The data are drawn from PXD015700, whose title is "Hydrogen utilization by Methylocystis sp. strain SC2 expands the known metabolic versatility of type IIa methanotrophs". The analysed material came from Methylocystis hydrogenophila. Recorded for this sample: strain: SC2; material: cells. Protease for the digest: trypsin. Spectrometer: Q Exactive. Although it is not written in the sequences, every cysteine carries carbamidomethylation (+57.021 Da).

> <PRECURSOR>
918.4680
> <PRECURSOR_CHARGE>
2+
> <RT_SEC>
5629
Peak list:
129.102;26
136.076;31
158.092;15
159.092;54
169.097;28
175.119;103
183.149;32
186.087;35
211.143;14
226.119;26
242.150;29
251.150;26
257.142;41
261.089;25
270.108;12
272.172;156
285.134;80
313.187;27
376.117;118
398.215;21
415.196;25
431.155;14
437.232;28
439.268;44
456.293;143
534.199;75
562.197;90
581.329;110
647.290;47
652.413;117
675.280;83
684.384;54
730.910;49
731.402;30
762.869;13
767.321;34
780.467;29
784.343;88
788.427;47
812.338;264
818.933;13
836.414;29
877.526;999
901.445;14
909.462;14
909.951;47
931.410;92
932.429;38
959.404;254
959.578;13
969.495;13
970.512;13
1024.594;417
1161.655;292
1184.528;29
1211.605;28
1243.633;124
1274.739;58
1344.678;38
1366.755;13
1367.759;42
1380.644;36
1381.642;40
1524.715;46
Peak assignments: 175.119 is y1, 456.293 is y4, 652.413 is y6, 780.467 is y7, 877.526 is y8, 439.268 is y8^2, 1024.594 is y9, 1161.655 is y10, 581.329 is y10^2, 1274.739 is y11, 730.910 is y12^2, 788.427 is y13^2, 261.089 is b2, 376.117 is b3, 562.197 is b4, 675.280 is b5, 812.338 is b6, 959.404 is b7, 1184.528 is b9, 1380.644 is b11, 158.092 is y1-NH3, 534.199 is a4, 647.290 is a5, 784.343 is a6, 931.410 is a7, 909.462 is parent-H2O^2, 909.951 is parent-NH3^2, 169.097 is internal PA, 226.119 is internal PQ, 251.150 is internal LH, 257.142 is internal HF-CO, 285.134 is internal HF, 415.196 is internal DWL, 431.155 is internal EDW, 437.232 is internal WLH, 159.092 is imm W, 1381.642 is b11 iso1
Candidates, best first:
  MEDWLHFPQPVPAIR (0.99)
Mods: none
Theoretical neutral mass: 1834.9189 Da
Matched intensity: 81%
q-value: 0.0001
From protein: Heme A synthase (ctaA, A0A3G8M4G9)
Location: 1-15
Precursor neutral mass: 1834.921 Da